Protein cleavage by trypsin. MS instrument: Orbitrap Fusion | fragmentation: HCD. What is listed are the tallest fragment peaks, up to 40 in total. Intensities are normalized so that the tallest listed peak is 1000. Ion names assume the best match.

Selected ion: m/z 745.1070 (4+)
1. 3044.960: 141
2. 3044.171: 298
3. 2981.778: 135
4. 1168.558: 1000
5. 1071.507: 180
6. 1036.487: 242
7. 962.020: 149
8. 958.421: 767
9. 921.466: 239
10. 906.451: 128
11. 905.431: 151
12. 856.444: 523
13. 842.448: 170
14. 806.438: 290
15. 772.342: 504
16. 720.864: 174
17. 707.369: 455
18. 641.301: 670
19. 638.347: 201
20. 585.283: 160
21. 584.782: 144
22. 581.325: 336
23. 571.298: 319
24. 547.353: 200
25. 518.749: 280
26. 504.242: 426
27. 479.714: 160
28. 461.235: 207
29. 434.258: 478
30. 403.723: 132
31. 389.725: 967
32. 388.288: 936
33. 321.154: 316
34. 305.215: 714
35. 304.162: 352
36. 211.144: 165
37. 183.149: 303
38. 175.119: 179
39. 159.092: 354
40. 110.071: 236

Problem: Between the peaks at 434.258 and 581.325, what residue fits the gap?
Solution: They sit 147.067 apart, and that matches phenylalanine (F) (residue mass 147.068).

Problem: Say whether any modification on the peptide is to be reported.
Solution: Yes. To report: a TMTpro tag on the N-terminus, phosphorylation on S4 and a TMTpro tag on K10.

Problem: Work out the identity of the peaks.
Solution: 175.119 [y1]; 304.162 [y2]; 504.242 [y4]; 641.301 [y5]; 321.154 [y5^2]; 772.342 [y6]; 958.421 [y7]; 479.714 [y7^2]; 1071.507 [y8]; 1168.558 [y9]; 584.782 [y9^2]; 434.258 [b1]; 581.325 [b2]; 638.347 [b3]; 905.431 [b10^2]; 707.369 [b4-H3PO4]; 806.438 [b5-H3PO4]; 921.466 [b6-H3PO4]; 1036.487 [b7-H3PO4]; 856.444 [b10-H3PO4^2]; 183.149 [internal PI-CO]; 211.144 [internal PI]; 547.353 [internal NK[TMTpro]]; 110.071 [H immonium]; 159.092 [W immonium]; 305.215 [whole tag]; 585.283 [y9^2 M+1]

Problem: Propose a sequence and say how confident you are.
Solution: [TMTpro]-EFGS[Phospho]VDDENK[TMTpro]PIWMHAEER (firm)

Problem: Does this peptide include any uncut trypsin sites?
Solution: No missed cleavages.

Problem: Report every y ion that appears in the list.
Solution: y1, y2, y4, y5, y6, y7, y8 and y9.

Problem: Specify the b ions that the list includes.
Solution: b1, b2, b3 and b10.

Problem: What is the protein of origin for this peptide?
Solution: Kinesin light chain 1 (Klc1, O88447), residues 414 to 432.